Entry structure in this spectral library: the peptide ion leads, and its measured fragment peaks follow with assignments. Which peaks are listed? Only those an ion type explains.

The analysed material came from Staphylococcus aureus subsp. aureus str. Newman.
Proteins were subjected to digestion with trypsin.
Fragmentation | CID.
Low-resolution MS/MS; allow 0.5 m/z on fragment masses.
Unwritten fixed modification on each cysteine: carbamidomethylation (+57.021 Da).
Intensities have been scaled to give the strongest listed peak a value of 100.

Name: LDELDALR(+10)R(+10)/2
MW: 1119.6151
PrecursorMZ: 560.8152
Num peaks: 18
185.1 5 y1
229.1 3 b2
268.1 19 y4^2
333.3 3 y2-H2O
340.1 2 b3-H2O
358.1 5 b3
382.2 15 y6^2
437.8 20 y7-H2O^2
446.7 100 y7^2
504.4 4 y8^2
517.4 5 y4-H2O
535.3 18 y4
551.7 13 precursor-H2O^2
586.3 4 b5
632.4 7 y5-H2O
650.5 2 y5
745.4 3 y6-H2O
874.5 3 y7-H2O
Reliability: 99%

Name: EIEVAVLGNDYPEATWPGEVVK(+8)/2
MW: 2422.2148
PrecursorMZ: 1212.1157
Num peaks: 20
524.4 12 b5-H2O
618.5 14 y6-H2O
636.5 100 y6
637.5 20 y6 13C
754.6 13 b7
822.5 49 y7
823.6 29 y7 13C
923.6 28 y8
941.6 20 y17^2
994.7 20 y9
1040.5 24 b10
1091.4 12 y20^2
1383.8 34 y12
1384.8 28 y12 13C
1601.9 17 b15
1669.8 50 y15
1670.9 48 y15 13C
1783.0 25 y16
1788.0 47 b16
1789.0 34 b16 13C
Reliability: 99%

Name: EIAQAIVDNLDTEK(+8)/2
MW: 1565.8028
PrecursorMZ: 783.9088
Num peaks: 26
385.3 6 y3
424.3 6 b4-H2O
442.3 7 b4
495.3 24 b5-H2O
500.3 10 y4
513.3 6 b5
608.4 12 b6-H2O
613.4 6 y5
618.4 5 y11-H2O^2
626.4 20 b6
662.9 12 y12^2
707.6 8 b7-H2O
725.5 14 b7
727.5 15 y6
840.7 4 b8
842.5 55 y7
923.6 4 y8-H2O
941.6 100 y8
954.7 5 b9
1049.8 5 b10-H2O
1054.6 59 y9
1067.8 7 b10
1125.7 33 y10
1182.8 6 b11
1253.8 7 y11
1324.8 9 y12
Reliability: 99%

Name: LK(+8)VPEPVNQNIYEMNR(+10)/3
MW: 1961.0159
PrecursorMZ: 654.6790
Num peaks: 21
250.3 6 b2
349.3 7 b3
430.2 12 y3
507.5 9 b9^2
559.3 22 y4
564.4 27 b10^2
575.4 19 b5
596.4 14 y9^2
617.2 6 y15^3
621.0 75 b11^2
694.5 61 y11^2
702.4 5 b12^2
722.4 100 y5
723.4 22 y5 13C
767.2 8 b13^2
771.6 10 b7
807.6 73 y13^2
835.5 15 y6
836.5 5 y6 13C
857.2 26 y14^2
949.5 10 y7
Reliability: 99%

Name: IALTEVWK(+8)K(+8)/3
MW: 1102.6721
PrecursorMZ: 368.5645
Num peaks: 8
157.1 5 a2
185.1 8 b2
288.6 3 y4^2
403.7 4 y6^2
460.3 100 y7^2
486.8 3 y8-H2O^2
495.8 77 y8^2
528.3 1 b5
Reliability: 99%